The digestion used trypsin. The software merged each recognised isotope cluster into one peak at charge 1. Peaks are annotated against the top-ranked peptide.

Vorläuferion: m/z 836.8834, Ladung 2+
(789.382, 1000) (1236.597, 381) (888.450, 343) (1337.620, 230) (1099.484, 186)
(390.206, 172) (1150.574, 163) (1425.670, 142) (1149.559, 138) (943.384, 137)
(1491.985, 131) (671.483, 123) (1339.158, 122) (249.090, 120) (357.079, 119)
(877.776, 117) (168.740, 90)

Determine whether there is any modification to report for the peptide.
Yes; oxidation on M1.

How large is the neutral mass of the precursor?
Subtract 1.00728 from the m/z and multiply the result by 2: 1671.752 Da.

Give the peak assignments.
390.206 y3; 789.382 y7; 888.450 y8; 1149.559 y10; 1236.597 y11; 1337.620 y12; 249.090 b2

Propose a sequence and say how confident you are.
M[Oxidation]TSTSFNVGLNDNTR - 0.99